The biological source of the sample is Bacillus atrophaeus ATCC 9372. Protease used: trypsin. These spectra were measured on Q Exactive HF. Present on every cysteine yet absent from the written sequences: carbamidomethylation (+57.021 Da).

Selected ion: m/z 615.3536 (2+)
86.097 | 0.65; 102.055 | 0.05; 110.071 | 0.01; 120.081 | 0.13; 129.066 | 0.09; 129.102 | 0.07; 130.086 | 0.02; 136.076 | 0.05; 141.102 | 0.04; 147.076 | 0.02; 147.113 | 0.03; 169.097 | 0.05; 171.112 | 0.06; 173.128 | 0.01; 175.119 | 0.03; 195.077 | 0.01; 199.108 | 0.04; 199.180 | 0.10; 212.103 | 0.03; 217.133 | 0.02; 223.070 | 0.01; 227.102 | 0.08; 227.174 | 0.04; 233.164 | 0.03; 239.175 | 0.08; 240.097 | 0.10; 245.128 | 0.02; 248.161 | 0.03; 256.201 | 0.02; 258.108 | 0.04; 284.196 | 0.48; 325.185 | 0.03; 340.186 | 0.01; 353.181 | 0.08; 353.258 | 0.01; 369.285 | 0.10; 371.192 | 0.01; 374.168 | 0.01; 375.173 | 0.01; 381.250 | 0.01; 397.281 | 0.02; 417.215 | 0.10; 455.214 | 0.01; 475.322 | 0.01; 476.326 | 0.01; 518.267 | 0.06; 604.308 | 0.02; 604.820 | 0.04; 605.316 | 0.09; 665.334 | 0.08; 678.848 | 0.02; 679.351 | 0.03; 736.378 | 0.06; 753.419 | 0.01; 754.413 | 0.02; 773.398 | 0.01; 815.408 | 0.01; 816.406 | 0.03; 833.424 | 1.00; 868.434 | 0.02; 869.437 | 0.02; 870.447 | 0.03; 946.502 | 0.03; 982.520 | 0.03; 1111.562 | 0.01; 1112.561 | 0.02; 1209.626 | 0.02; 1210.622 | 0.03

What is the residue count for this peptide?
The peptide has 12 residues.

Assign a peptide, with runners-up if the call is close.
  LGLIPAFGGTQR (0.99)

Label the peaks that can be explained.
833.424 (y8); 86.097 (immonium L/I); 284.196 (b3); 120.081 (immonium F); 417.215 (y8²⁺); 199.180 (int. LI-CO); 369.285 (a4); 665.334 (y6); 171.112 (b2); 736.378 (y7); 518.267 (y5); 169.097 (int. PA); 141.102 (int. PA-CO); 227.174 (int. LI); 175.119 (y1); 946.502 (y9); 397.281 (b4); 256.201 (a3); 815.408 (y8-H2O); 476.326 (b5-H2O); 381.250 (int. GLIP)

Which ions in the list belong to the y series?
y1, y5, y6, y7, y8 and y9.

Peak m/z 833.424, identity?
The peak at m/z 833.424 is assigned to y8, which represents the last 8 residues (PAFGGTQR), charge 1+.